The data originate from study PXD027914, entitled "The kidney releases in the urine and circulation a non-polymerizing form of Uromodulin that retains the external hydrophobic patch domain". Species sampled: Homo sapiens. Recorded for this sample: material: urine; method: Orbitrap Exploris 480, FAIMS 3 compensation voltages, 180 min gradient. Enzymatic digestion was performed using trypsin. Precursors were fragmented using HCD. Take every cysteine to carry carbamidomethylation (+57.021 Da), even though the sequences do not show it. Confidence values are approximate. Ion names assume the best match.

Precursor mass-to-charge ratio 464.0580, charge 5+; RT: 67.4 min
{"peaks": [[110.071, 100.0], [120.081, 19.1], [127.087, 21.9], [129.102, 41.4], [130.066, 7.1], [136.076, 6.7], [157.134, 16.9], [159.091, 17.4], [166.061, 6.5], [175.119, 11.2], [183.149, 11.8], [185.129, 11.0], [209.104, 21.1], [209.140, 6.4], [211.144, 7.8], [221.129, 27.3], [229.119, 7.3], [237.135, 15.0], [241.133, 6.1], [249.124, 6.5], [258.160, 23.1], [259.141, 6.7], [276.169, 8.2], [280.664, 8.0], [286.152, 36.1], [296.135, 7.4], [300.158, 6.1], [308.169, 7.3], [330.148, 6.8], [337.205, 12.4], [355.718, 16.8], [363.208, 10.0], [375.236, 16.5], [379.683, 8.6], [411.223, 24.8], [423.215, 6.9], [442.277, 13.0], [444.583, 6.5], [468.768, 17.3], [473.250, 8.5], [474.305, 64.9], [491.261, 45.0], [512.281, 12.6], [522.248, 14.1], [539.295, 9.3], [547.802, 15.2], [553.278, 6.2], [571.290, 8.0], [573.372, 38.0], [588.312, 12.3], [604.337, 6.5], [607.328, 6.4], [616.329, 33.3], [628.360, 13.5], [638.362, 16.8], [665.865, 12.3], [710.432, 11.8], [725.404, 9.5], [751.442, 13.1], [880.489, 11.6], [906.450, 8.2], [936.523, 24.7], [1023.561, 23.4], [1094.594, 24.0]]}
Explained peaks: 175.119 -> y1 +R, 276.169 -> y2 +T, 375.236 -> y3 +V, 474.305 -> y4 +V, 573.372 -> y5 +V, 710.432 -> y6 +H, 355.718 -> y6²⁺, 936.523 -> y8 +PE, 468.768 -> y8²⁺, 1023.561 -> y9 +S, 512.281 -> y9²⁺, 1094.594 -> y10 +A, 547.802 -> y10²⁺, 616.329 -> y11²⁺ +H, 411.223 -> y11³⁺, 665.865 -> y12²⁺ +V, 539.295 -> y14³⁺ +VW, 249.124 -> b2 +TF, 491.261 -> b4 +KN, 588.312 -> b5 +P, 259.141 -> y2-NH3, 607.328 -> y11-H2O²⁺, 473.250 -> b4-H2O, 571.290 -> b5-NH3, 221.129 -> a2, 183.149 -> internal PL-CO, 209.104 -> internal HA, 209.140 -> internal VH-CO, 211.144 -> internal PL, 237.135 -> internal VH, 296.135 -> internal HAS, 308.169 -> internal VHA, 423.215 -> internal WVH, 110.071 -> Imm-H, 120.081 -> Imm-F, 159.091 -> Imm-W
Proposed peptides:
1) TFKNPLVWVHASPEHVVVTR 99%
Modified residues: none | Chemical formula: C108H166N30O27 | Matched intensity: 66% | Cleavages seen: 15 of 19 | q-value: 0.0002 | Observed mass: 2315.254 Da